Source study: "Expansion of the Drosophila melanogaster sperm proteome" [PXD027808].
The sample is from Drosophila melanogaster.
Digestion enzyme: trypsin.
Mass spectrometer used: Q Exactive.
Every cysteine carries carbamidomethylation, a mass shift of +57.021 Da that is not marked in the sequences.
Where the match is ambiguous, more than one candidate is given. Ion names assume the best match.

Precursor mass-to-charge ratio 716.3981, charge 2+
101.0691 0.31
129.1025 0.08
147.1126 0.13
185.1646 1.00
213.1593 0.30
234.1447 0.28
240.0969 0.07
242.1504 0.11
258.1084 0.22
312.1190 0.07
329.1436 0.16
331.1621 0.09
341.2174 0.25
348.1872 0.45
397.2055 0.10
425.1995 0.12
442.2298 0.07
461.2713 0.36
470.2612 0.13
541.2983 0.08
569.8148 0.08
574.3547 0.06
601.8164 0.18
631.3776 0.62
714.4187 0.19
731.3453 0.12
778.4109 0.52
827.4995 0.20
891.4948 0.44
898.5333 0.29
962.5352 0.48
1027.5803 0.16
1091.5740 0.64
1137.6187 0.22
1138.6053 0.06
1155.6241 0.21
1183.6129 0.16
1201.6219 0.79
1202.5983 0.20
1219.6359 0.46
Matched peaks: y1 (147.1126), y2 (234.1447), y3 (348.1872), y4 (461.2713), y5 (574.3547), y6 (631.3776), y7 (778.4109), y8 (891.4948), y9 (962.5352), y10 (1091.5740), y11 (1219.6359), b2 (213.1593), b3 (341.2174), b4 (470.2612), b5 (541.2983), y1-H2O (129.1025), y3-NH3 (331.1621), y8-CH4SO (827.4995), y9-CH4SO (898.5333), y10-CH4SO (1027.5803), y11-H2O (1201.6219), y11-NH3 (1202.5983), a2 (185.1646), internal QE-H2O (240.0969), internal IQ (242.1504), internal QE (258.1084), internal QEA (329.1436), internal IQEA (442.2298)
Possible peptides:
#1 VIQEALM[+15.9949]GLLNSK - 0.99
Modifications: oxidation on M7
Share of listed intensity explained: 83%
Backbone bonds with an ion: 11 of 12
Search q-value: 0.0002
Protein: Uncharacterized protein, isoform B (Dmel\CG15824, Q9VPV1)
Measured neutral mass: 1430.782 Da
Stretches of unproven order: V1-I2